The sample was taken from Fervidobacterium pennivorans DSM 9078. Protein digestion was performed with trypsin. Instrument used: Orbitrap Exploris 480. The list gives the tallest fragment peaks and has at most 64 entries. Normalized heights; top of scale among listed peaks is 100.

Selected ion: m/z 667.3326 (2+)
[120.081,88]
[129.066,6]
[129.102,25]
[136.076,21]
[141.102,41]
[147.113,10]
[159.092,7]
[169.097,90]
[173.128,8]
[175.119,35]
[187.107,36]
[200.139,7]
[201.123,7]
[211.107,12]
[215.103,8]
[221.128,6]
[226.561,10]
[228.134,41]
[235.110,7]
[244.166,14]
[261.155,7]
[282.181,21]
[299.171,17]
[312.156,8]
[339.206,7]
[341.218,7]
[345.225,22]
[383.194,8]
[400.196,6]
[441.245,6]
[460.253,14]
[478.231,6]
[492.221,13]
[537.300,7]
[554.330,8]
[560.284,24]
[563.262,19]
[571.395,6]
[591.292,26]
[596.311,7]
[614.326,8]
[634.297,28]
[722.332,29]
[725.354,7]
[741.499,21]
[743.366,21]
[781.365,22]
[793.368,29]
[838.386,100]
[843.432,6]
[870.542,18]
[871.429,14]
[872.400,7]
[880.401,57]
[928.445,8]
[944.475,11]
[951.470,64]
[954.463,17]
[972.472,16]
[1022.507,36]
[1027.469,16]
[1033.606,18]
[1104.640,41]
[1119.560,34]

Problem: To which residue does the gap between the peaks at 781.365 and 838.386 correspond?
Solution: Peak-to-peak difference 57.021; matches glycine (G), residue mass 57.021.

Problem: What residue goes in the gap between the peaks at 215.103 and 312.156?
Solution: The gap amounts to 97.053; the matching residue is proline (P) at residue mass 97.053.

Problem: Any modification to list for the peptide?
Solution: No, none to report.

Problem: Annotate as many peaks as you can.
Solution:
ion	m/z
imm. F	120.081
y1	175.119
a2	187.107
b2	215.103
internal PAL	282.181
b3	312.156
b4	383.194
y4	492.221
y11++	560.284
y5	563.262
y6	634.297
y7	781.365
y8	838.386
y9	951.470
y10	1022.507
y11	1119.560

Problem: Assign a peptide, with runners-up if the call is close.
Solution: DVPALGFAAGMER (prob. 99%)
Looks chimeric with: VQAYEGIVIAIR, 2+, precursor 666.39. Ions: b2 228.134, b3 299.171, y5 571.395, y7 741.499, y8 870.542, y9 1033.606, y10 1104.640